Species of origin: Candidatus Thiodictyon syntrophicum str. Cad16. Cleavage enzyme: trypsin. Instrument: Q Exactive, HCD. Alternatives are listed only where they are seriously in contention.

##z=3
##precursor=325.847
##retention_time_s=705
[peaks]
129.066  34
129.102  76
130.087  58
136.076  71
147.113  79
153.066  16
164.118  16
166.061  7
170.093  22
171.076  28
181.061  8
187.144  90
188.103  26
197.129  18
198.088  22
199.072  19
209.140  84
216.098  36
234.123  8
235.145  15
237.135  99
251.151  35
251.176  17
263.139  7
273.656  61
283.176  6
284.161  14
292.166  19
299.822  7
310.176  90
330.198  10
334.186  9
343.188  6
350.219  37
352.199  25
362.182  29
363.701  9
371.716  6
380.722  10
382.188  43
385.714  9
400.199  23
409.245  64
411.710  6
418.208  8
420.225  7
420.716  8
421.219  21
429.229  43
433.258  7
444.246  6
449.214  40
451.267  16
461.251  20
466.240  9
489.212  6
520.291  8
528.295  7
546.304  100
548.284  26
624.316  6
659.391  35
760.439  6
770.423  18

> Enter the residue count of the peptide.
It has 8 residues.

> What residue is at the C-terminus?
K, that is, lysine.

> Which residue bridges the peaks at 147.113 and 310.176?
With a residue mass of 163.063, tyrosine (Y) matches the gap of 163.063.

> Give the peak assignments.
147.113 -> y_1 +K, 310.176 -> y_2 +Y, 409.245 -> y_3 +V, 546.304 -> y_4 +H, 273.656 -> y_4^2, 659.391 -> y_5 +I, 330.198 -> y_5^2, 760.439 -> y_6 +T, 380.722 -> y_6^2, 216.098 -> b_2 +TN, 129.102 -> y_1-H2O, 130.087 -> y_1-NH3, 292.166 -> y_2-H2O, 528.295 -> y_4-H2O, 371.716 -> y_6-H2O^2, 429.229 -> y_7-NH3^2, 198.088 -> b_2-H2O, 199.072 -> b_2-NH3, 188.103 -> a_2, 209.140 -> HV-CO internal, 235.145 -> VY-CO internal, 237.135 -> HV internal, 251.151 -> IH internal, 263.139 -> VY internal, 334.186 -> TIH-H2O internal, 350.219 -> IHV internal, 352.199 -> TIH internal, 400.199 -> HVY internal, 451.267 -> TIHV internal, 466.240 -> NTIH internal, 136.076 -> Imm-Y

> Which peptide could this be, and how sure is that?
TNTIHVYK (0.99)

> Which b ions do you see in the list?
b2.

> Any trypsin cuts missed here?
No.

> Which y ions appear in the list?
y1, y2, y3, y4, y5 and y6.

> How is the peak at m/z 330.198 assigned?
The peak at m/z 330.198 comes from y_5^2, that is, the last 5 residues (IHVYK), charge 2+.